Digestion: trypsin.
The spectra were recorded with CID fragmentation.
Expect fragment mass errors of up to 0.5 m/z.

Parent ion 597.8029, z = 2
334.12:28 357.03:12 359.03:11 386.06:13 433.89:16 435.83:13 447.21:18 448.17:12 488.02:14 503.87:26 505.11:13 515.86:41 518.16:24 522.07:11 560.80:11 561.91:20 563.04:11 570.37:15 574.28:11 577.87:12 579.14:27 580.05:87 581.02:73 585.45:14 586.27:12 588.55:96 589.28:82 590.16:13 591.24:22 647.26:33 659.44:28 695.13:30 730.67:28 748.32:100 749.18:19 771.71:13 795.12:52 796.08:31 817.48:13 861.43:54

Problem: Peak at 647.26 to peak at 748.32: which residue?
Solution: They sit 101.06 apart, and that matches threonine (T) (residue mass 101.05).

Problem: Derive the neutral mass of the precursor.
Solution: The neutral mass is 1193.591 Da, from (m/z − 1.00728) × 2.

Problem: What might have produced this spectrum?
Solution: YGLLTEEQNK [99%]

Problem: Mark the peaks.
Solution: b3 at 334.12, b4 at 447.21, y4 at 518.16, precursor-H2O^2 at 588.55, y5 at 647.26, y6 at 748.32, y6 isotope at 749.18, y7 at 861.43

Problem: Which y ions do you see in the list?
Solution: y4, y5, y6 and y7.

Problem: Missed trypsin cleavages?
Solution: There are none.